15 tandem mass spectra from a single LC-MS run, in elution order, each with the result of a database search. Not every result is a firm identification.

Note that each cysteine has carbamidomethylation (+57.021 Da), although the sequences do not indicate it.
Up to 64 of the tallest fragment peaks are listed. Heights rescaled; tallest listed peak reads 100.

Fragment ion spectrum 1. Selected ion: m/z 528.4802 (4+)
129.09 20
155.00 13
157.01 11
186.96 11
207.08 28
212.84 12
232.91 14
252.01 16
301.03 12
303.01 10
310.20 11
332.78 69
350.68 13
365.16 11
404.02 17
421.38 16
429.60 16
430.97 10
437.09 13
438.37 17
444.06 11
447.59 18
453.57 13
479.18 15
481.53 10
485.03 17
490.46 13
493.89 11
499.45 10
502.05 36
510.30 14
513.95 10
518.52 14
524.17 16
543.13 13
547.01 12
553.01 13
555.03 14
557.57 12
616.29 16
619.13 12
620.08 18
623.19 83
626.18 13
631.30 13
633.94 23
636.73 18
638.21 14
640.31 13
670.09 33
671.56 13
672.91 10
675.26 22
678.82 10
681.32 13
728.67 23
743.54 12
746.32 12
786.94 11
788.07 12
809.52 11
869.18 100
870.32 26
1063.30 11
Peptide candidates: unidentified

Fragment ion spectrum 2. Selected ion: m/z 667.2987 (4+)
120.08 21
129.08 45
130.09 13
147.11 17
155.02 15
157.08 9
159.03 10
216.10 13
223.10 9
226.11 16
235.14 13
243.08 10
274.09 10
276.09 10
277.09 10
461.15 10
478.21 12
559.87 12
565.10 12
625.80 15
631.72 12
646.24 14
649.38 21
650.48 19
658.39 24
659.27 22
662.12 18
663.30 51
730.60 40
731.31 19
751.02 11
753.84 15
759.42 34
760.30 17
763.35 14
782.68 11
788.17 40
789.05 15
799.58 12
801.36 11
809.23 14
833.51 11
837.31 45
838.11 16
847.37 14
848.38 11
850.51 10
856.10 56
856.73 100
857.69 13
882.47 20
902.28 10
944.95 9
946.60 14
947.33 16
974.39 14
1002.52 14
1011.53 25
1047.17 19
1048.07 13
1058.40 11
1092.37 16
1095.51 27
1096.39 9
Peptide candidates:
1. QYAPEEAEMMHSIVEQLQEEM(ox)K [30%]
Assigned peaks: y1 +K = 147.11; b13^2 = 759.42; y1-H2O = 129.08; b2-H2O = 274.09; y2-NH3 or y4^2 = 277.09; b14^2 or y13^2 = 809.23

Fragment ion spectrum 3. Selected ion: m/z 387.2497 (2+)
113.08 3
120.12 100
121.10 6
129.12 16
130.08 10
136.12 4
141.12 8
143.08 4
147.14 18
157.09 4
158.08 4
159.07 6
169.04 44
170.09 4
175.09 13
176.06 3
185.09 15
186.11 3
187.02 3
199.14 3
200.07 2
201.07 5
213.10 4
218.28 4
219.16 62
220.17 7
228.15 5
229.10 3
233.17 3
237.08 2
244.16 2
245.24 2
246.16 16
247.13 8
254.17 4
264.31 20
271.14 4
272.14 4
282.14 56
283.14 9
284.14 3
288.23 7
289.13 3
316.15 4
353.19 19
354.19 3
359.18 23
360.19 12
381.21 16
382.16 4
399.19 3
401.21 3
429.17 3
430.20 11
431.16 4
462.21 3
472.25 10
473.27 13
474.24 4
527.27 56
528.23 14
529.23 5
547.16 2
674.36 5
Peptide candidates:
1. VFPALVK [99%]
Mods: none | Elemental formula: C39H64N8O8 | Precursor mass error: +0.2 ppm | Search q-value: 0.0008
Assigned peaks: y1 +K = 147.14; y2 +V = 246.16; y3 +L = 359.18; y4 +A = 430.20; y5 +P = 527.27; y5^2 = 264.31; y6 +F = 674.36; y1-H2O = 129.12; a2 = 219.16; a3 = 316.15; imm(F) = 120.12; y4 M+1 = 431.16

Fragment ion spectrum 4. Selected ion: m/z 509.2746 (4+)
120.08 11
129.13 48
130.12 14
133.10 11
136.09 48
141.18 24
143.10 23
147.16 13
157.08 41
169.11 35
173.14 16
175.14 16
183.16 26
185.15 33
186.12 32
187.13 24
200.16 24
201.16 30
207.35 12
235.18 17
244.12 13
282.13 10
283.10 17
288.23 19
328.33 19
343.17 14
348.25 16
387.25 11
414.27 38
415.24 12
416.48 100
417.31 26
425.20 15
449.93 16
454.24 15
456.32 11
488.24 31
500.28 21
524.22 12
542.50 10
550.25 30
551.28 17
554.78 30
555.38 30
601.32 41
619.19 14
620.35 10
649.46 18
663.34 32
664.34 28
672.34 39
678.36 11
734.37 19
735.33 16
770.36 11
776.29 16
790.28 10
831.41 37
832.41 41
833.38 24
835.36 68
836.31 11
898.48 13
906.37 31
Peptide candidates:
1. M(ox)YNVECIPIKDIKPGLK [90%]
Mods: oxidation on M1 | Elemental formula: C91H152N22O26S2 | Precursor mass error: +0.2 ppm | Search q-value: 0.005
Assigned peaks: y1 +K = 147.16; y4 +PGL = 414.27; y5 +K = 542.50; y6^2 +I = 328.33; y7 +D = 770.36; y8 +K = 898.48; y8^2 = 449.93; y10^2 +PI = 554.78; b3 +M(ox)YN = 425.20; b4 +V = 524.22; y1-H2O = 129.13; a1 = 120.08; a2 = 283.10; imm(Y) = 136.09; y4 M+1 = 415.24

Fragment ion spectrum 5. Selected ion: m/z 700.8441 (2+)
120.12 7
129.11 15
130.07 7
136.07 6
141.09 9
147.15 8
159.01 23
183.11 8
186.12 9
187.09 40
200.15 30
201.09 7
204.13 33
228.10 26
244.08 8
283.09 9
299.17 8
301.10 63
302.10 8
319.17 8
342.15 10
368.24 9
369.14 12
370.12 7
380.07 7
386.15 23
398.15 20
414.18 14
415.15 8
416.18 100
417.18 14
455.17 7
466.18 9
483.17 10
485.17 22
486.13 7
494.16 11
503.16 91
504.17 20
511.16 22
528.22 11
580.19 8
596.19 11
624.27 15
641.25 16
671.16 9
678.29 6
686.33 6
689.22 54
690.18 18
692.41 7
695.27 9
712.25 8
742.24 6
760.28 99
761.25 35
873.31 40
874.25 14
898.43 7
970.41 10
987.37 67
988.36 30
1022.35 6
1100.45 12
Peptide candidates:
1. GENINIAWSPDGK [99%]
Mods: none | Elemental formula: C61H93N17O21 | Precursor mass error: +0.3 ppm | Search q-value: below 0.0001
Assigned peaks: y1 +K = 147.15; y2 +G = 204.13; y3 +D = 319.17; y4 +P = 416.18; y5 +S = 503.16; y6 +W = 689.22; y7 +A = 760.28; y8 +I = 873.31; y9 +N = 987.37; y9^2 = 494.16; y10 +I = 1100.45; b2 +GE = 187.09; b3 +N = 301.10; b4 +I = 414.18; b5 +N = 528.22; b6 +I = 641.25; b7 +A = 712.25; b8 +W = 898.43; y1-H2O = 129.11; y2-H2O = 186.12; y4-H2O = 398.15; y7-H2O = 742.24; y9-NH3 = 970.41; b3-H2O = 283.09; b5-NH3 = 511.16; b6-NH3 = 624.27; b7-NH3 = 695.27; a4 = 386.15; y5-H2O or y9-H2O^2 = 485.17; y4 M+1 = 417.18; y5 M+1 = 504.17; y6 M+1 = 690.18; y7 M+1 = 761.25; y8 M+1 = 874.25; y9 M+1 = 988.36

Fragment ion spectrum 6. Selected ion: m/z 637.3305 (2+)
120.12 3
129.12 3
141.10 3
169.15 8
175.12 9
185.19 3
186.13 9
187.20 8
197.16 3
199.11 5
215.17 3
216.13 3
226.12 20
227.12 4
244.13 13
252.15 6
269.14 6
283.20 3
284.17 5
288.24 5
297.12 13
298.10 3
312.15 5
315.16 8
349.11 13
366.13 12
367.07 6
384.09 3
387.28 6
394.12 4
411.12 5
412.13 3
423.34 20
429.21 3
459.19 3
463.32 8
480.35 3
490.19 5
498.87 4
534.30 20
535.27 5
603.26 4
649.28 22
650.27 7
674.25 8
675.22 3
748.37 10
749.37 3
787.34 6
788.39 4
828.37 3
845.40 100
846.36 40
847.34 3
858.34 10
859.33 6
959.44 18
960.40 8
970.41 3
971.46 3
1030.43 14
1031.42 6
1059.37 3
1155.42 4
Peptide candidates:
1. ENANPVDFVIR [99%]
Mods: none | Elemental formula: C56H88N16O18 | Precursor mass error: +0.2 ppm | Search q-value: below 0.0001
Assigned peaks: y1 +R = 175.12; y2 +I = 288.24; y3 +V = 387.28; y4 +F = 534.30; y5 +D = 649.28; y6 +V = 748.37; y7 +P = 845.40; y7^2 = 423.34; y8 +N = 959.44; y8^2 = 480.35; y9 +A = 1030.43; b2 +EN = 244.13; b3 +A = 315.16; b4 +N = 429.21; y7-NH3 = 828.37; b2-H2O = 226.12; b3-H2O = 297.12; b4-H2O = 411.12; y6-H2O^2 or y6-NH3^2 = 366.13; imm(F) = 120.12; y4 M+1 = 535.27; y5 M+1 = 650.27; y6 M+1 = 749.37; y7 M+1 = 846.36; y8 M+1 = 960.40; y9 M+1 = 1031.42

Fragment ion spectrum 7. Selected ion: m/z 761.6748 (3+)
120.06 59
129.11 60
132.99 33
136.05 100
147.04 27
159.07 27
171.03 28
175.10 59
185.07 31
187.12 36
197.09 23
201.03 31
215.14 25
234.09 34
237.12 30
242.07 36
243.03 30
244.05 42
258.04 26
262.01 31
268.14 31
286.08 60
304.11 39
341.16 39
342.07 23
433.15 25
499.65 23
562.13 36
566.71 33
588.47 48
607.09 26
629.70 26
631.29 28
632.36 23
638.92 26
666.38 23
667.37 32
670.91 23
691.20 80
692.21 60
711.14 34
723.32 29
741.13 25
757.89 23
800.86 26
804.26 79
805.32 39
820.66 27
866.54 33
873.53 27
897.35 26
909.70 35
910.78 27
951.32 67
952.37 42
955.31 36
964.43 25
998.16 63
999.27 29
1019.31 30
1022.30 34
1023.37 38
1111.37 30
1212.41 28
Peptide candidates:
1. CTDANEKAELEAFLEEEER [99%]
Mods: only the fixed ones | Elemental formula: C94H147N25O39S | Precursor mass error: +0.7 ppm | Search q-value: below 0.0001
Assigned peaks: y1 +R = 175.10; y2 +E = 304.11; y3 +E = 433.15; y6 +LEE = 804.26; y7 +F = 951.32; y8 +A = 1022.30; b2 +CT = 262.01; b9 = 1019.31; b10^2 +L = 566.71; b11^2 +E = 631.29; a1 = 132.99; a2 = 234.09; y4 or b5 = 562.13; y5 or b6 = 691.20; imm(F) = 120.06; y6 M+1 = 805.32; y7 M+1 = 952.37

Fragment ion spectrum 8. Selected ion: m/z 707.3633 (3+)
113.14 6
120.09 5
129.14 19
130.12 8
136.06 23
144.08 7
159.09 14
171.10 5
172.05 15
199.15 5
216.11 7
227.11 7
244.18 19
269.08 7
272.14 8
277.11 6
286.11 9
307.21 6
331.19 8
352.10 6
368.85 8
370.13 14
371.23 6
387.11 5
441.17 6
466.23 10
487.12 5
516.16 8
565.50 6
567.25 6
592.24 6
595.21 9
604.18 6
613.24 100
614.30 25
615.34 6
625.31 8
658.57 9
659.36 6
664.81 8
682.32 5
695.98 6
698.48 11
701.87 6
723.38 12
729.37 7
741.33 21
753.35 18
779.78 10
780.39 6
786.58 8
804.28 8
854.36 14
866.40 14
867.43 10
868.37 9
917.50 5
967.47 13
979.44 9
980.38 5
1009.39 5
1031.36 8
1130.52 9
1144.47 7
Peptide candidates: none found

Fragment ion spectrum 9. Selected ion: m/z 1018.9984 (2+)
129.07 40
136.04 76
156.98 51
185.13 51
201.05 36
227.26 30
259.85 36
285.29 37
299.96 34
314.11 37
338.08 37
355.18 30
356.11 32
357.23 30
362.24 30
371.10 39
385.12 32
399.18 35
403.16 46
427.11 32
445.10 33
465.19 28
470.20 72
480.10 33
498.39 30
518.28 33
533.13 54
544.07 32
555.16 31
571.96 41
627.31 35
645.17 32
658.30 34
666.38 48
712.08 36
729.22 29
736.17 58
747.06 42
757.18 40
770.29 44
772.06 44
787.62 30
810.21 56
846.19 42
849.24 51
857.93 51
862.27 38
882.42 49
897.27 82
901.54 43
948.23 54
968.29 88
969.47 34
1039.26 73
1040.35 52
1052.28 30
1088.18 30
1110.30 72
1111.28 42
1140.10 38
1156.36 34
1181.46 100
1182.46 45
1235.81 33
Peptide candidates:
1. ELLAMQAVAAAASGSGSSGSSGK [90%]
Mods: none | Elemental formula: C82H141N25O33S | Precursor mass error: -1.1 ppm | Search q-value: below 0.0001
Assigned peaks: y10 = 810.21; y11 +S = 897.27; y12 +A = 968.29; y13 +A = 1039.26; y14 +A = 1110.30; y15 +A = 1181.46; b3 +ELL = 356.11; b4 +A = 427.11; b7 +MQA = 757.18; b3-H2O = 338.08; b11-NH3 = 1052.28; a7 = 729.22; y12 M+1 = 969.47; y13 M+1 = 1040.35; y14 M+1 = 1111.28; y15 M+1 = 1182.46

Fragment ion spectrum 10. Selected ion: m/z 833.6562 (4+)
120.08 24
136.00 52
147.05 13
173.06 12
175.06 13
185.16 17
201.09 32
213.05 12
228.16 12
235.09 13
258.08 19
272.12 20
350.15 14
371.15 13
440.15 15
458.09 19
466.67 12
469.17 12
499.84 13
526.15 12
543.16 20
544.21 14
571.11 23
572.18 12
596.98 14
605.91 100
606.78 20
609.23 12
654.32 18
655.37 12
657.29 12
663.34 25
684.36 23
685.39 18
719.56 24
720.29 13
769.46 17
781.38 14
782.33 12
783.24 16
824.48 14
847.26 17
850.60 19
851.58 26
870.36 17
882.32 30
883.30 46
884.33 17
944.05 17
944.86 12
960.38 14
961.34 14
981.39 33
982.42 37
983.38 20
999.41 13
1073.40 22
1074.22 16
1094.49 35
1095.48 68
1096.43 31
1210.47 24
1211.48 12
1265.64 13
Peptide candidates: no reliable match

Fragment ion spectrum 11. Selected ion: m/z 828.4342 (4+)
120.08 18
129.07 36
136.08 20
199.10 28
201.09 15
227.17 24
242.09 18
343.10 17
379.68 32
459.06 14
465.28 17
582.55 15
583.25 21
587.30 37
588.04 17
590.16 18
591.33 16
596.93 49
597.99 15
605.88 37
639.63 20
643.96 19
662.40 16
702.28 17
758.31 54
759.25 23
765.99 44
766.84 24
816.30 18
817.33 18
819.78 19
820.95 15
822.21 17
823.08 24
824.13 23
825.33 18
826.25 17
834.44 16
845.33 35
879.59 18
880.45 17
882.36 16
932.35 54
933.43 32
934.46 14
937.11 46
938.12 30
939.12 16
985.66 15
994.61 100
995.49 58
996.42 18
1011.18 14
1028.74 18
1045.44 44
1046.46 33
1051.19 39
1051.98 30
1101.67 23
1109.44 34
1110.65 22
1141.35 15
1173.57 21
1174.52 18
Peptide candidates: no confident match

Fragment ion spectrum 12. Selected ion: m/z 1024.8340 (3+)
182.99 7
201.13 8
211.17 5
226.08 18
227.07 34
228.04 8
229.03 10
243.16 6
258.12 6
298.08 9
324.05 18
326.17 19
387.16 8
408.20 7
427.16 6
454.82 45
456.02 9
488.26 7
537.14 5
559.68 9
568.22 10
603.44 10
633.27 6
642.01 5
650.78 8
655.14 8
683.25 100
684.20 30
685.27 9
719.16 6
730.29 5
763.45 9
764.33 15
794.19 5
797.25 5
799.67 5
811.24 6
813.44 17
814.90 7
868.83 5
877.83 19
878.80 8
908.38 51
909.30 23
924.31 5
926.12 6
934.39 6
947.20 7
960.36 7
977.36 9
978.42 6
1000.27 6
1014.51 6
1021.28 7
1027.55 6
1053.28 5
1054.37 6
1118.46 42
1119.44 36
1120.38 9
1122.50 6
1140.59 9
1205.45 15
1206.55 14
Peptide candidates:
1. WHPQFDLESCPEVELSPLPQPPNVEK [99%]
Mods: only the fixed ones | Elemental formula: C139H206N34O43S | Precursor mass error: +3.3 ppm | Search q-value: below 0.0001
Assigned peaks: y6 = 683.25; y8 +PQ = 908.38; y8^2 = 454.82; y10 +PL = 1118.46; y10^2 = 559.68; y11 +S = 1205.45; y11^2 = 603.44; b2 +WH = 324.05; b3^2 +P = 211.17; b7 = 924.31; b8 +E = 1053.28; b10^2 +SC = 650.78; b13^2 +PEV = 813.44; b15^2 +EL = 934.39; y2-H2O = 258.12; y5-H2O = 568.22; b6-NH3 = 794.19; b14-H2O^2 = 868.83; b14^2 or y16-H2O^2 = 877.83; y6 M+1 = 684.20; y8 M+1 = 909.30; y10 M+1 = 1119.44; y11 M+1 = 1206.55

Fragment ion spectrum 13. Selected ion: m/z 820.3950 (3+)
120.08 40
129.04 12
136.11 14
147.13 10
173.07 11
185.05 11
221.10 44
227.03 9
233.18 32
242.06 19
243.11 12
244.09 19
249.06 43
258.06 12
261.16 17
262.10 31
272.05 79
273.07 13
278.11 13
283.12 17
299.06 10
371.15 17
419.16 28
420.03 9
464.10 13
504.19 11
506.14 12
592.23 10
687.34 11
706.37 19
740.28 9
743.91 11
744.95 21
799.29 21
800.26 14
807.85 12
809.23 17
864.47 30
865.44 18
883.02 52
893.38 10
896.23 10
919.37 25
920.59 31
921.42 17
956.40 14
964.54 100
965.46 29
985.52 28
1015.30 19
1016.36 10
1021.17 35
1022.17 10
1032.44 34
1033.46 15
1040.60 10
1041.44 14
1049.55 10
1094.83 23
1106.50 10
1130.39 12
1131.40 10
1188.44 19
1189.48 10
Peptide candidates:
1. TFLQEIIQENIDGHDSIEDSR [99%]
Mods: none | Elemental formula: C104H163N29O40 | Precursor mass error: +0.8 ppm | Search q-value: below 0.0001
Assigned peaks: y2 +SR = 262.10; y4 +ED = 506.14; y6 +SI = 706.37; y9 +GHD = 1015.30; y10 +D = 1130.39; y13^2 +ENI = 743.91; y14^2 +Q = 807.85; y15^2 +I = 864.47; y17^2 +EI = 985.52; y18^2 +Q = 1049.55; y19^2 +L = 1106.50; b2 +TF = 249.06; y2-H2O = 244.09; b8-NH3 = 956.40; a2 = 221.10; y16^2 or b16^2 = 920.59; imm(F) = 120.08; y9 M+1 = 1016.36; y10 M+1 = 1131.40

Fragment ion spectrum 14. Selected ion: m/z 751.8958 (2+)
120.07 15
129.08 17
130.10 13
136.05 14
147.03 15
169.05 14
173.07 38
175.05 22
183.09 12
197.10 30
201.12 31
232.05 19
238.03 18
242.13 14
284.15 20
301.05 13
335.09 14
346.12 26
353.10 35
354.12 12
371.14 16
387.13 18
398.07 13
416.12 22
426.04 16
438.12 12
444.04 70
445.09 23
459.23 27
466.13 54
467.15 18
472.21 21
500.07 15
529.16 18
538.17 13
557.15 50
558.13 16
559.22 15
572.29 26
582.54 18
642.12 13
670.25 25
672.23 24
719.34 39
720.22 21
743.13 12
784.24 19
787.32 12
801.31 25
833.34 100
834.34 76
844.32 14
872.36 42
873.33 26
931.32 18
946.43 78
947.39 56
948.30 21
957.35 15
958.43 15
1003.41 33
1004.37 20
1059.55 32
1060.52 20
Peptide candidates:
1. SLADLMAELSTPVR [99%]
Mods: none | Elemental formula: C64H111N17O22S | Precursor mass error: -2.6 ppm | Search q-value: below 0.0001
Assigned peaks: y1 +R = 175.05; y3 +PV = 371.14; y4 +T = 472.21; y5 +S = 559.22; y6 +L = 672.23; y7 +E = 801.31; y8 +A = 872.36; y9 +M = 1003.41; b2 +SL = 201.12; b4 +AD = 387.13; b5 +L = 500.07; y3-H2O = 353.10; b2-H2O = 183.09; a2 = 173.07; y8 M+1 = 873.33; y9 M+1 = 1004.37

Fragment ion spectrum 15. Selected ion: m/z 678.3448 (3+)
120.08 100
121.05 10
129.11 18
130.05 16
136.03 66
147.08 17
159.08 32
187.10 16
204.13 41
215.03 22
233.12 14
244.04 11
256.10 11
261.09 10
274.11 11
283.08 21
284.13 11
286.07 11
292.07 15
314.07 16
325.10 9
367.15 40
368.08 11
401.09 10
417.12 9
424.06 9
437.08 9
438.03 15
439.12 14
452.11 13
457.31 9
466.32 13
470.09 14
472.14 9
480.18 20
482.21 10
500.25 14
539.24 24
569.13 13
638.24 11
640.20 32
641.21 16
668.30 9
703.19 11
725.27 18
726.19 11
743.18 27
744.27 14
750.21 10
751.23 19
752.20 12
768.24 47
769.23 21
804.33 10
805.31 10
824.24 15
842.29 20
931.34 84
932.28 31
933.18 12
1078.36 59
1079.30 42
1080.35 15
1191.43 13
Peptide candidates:
1. VDVWSVGVIFYQCLYGK [99%]
Mods: only the fixed ones | Elemental formula: C97H141N21O25S | Precursor mass error: -0.1 ppm | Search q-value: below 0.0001
Assigned peaks: y1 +K = 147.08; y2 +G = 204.13; y3 +Y = 367.15; y4 +L = 480.18; y5 +C = 640.20; y6 +Q = 768.24; y7 +Y = 931.34; y7^2 = 466.32; y8 +F = 1078.36; y9 +I = 1191.43; b2 +VD = 215.03; b3 +V = 314.07; b4 +W = 500.25; b7 +SVG = 743.18; b8 +V = 842.29; y6-NH3 = 751.23; b4-H2O = 482.21; b5-H2O = 569.13; b6-H2O = 668.30; b7-H2O = 725.27; a3 = 286.07; a4 = 472.14; a2 or y2-NH3 = 187.10; imm(F) = 120.08; imm(Y) = 136.03; imm(W) = 159.08; y3 M+1 = 368.08; y5 M+1 = 641.21; b7 M+1 = 744.27; y6-NH3 M+1 = 752.20; y6 M+1 = 769.23; y7 M+1 = 932.28; y8 M+1 = 1079.30

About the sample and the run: The study covers Drosophila melanogaster and Homo sapiens. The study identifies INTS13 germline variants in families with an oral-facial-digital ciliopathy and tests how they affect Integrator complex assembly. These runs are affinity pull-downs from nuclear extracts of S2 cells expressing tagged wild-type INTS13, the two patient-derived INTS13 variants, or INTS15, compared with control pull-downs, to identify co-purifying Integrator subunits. Sample details: strain: S2. enzyme=trypsin. Which instrument? Orbitrap Fusion. Fragments were measured at unit resolution, so match them within 0.5 m/z.